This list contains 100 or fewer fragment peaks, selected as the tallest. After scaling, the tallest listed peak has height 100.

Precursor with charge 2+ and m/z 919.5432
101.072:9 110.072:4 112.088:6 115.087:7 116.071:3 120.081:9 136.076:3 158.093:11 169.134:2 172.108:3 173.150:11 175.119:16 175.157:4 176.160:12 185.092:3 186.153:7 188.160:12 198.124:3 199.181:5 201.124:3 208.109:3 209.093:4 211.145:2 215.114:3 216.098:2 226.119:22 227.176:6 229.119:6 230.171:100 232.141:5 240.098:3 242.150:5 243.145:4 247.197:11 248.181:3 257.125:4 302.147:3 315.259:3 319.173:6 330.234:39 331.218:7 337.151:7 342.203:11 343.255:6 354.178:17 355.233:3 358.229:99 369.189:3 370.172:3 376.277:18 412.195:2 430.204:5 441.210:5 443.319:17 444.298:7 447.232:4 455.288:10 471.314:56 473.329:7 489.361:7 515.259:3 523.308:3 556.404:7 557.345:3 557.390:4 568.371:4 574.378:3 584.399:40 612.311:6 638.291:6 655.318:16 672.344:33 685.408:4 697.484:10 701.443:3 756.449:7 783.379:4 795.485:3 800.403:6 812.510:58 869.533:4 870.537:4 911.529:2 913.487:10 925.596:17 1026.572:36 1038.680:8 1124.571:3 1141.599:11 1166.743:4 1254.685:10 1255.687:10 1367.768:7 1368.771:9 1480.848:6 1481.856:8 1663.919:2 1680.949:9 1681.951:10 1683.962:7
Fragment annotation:
* 175.119 = y1 +R
* 232.141 = y2 +G
* 319.173 = y3 +S
* 447.232 = y4 +Q
* 672.344 = y6 +PQ
* 800.403 = y7 +Q
* 913.487 = y8 +L
* 1026.572 = y9 +I
* 1141.599 = y10 +D
* 1254.685 = y11 +L
* 1367.768 = y12 +L
* 1480.848 = y13 +L
* 358.229 = b1 +[TMT6plex]-Q
* 471.314 = b2 +L
* 584.399 = b3 +L
* 697.484 = b4 +L
* 812.510 = b5 +D
* 925.596 = b6 +I
* 1038.680 = b7 +L
* 1166.743 = b8 +Q
* 158.093 = y1-NH3
* 215.114 = y2-NH3
* 302.147 = y3-NH3
* 430.204 = y4-NH3
* 655.318 = y6-NH3
* 783.379 = y7-NH3
* 1124.571 = y10-NH3
* 795.485 = b5-NH3
* 330.234 = a1
* 443.319 = a2
* 556.404 = a3
* 198.124 = internal QP-CO
* 199.181 = internal LL-CO
* 201.124 = internal LD-CO
* 216.098 = internal QS
* 226.119 = internal QP
* 227.176 = internal LL
* 229.119 = internal LD
* 242.150 = internal LQ
* 257.125 = internal QQ
* 342.203 = internal LLD
* 354.178 = internal QPQ
* 355.233 = internal ILQ
* 441.210 = internal PQQS
* 455.288 = internal LLLD
* 101.072 = imm. Q
* 112.088 = imm. R-NH3
* 230.171 = cleaved tag
* 1255.687 = y11 isotope
* 1368.771 = y12 isotope
* 1481.856 = y13 isotope
Interpretation: [TMT6plex]-QLLLDILQPQQSGR
How sure: 0.99
PTMs: a TMT 6/10/11-plex tag on the N-terminus; Chemical formula: C78[13C]4H141N22[15N]O24; Calculated mass: 1837.0624 Da; Intensity explained: 75%; From protein: Phosphorylase b kinase regulatory subunit beta (Phkb, Q7TSH2); Position in protein: 901-914; Protein's organism: Mus musculus; Residues whose order the peaks leave open: P9-Q10

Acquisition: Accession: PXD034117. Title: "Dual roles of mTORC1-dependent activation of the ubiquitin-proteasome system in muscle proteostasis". Source species: Mus musculus. Experimental condition: material: skeletal muscle. Digested with trypsin. Spectra were acquired on Q Exactive HF.